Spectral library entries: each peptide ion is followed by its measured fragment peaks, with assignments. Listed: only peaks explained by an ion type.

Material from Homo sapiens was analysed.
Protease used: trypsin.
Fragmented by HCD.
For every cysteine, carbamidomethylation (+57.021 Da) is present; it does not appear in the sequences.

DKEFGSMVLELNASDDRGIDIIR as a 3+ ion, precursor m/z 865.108
203.066,24 SD internal
226.119,37 b2-H2O
244.130,32 b2
274.104,69 ASD internal
286.141,12 GID internal
355.162,25 b3-H2O
373.173,48 b3
401.287,40 y3
479.278,21 y8²⁺
520.243,16 b4
577.262,5 b5
729.400,14 y13²⁺
793.918,10 y14²⁺
826.761,4 y22³⁺
842.520,5 y7
850.458,37 y15²⁺
859.103,13 prec-H2O³⁺
859.431,24 prec-NH3³⁺
894.401,6 b8
899.991,41 y16²⁺
957.540,4 y8
965.510,30 y17²⁺
1009.023,27 y18²⁺
1037.539,74 y19²⁺
1102.058,5 y20-H2O²⁺
1111.073,100 y20²⁺
1166.602,5 y21-H2O²⁺
1167.089,16 y21-NH3²⁺
1175.593,59 y21²⁺
ID confidence: near certain